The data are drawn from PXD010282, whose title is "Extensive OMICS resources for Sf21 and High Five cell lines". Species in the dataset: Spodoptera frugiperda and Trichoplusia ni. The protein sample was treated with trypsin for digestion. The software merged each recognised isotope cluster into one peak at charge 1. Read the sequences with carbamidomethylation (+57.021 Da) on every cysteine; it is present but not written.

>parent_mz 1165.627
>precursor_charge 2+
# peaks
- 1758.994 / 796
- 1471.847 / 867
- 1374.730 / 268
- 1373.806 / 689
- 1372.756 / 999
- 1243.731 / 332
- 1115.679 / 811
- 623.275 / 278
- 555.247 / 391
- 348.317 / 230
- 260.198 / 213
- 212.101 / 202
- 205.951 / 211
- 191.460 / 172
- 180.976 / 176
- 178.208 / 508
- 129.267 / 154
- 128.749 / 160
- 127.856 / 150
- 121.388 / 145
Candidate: GTAENVSSLVEQGTATALVELLK - 0.90
Molecular formula: C100H172N26O37 | Calculated monoisotopic mass: 2329.2377 Da | Explained intensity: 47% | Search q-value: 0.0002 | Protein: Armadillo repeat-containing protein 8 (LOC113498001, A0A7E5VZA6) | Position in protein: 85-107 | Taxon: Trichoplusia ni
Fragment ions: 212.101 is b3-18; 260.198 is y2; 555.247 is b6-17; 1115.679 is y11; 1243.731 is y12; 1471.847 is y14; 1758.994 is y17